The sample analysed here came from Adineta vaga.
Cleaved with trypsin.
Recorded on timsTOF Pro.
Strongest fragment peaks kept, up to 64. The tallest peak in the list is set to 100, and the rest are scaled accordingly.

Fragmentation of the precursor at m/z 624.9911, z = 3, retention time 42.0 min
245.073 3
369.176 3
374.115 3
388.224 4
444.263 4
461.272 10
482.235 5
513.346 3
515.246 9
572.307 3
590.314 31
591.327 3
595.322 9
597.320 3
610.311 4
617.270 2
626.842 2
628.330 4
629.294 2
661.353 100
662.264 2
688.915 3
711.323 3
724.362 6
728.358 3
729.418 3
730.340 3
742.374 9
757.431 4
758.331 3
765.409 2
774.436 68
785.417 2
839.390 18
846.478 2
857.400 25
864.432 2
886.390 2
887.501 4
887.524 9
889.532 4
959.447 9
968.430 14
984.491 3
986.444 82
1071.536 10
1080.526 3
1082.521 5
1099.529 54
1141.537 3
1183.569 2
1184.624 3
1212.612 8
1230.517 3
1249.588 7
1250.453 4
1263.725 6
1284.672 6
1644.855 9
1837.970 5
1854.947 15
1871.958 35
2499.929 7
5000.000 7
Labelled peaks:
y5	661.353
y6	774.436
y7	887.524
y7²⁺	444.263
y12²⁺	765.409
y13	1644.855
b6	742.374
b7	857.400
b8	986.444
b9	1099.529
b10	1212.612
b4-H2O	482.235
b5-H2O	595.322
b6-H2O	724.362
b7-H2O	839.390
b8-H2O	968.430
a9	1071.536
a10	1184.624
int QEKE	515.246
Potential peptides:
1) EVDRLEDELLQEKEK | 0.99
Mass error: +2.0 ppm | Intensity explained: 65% | Bonds covered: 7 of 14 | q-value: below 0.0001 | Residues whose order the peaks leave open: E1-V2, R4-E6, Q11-K15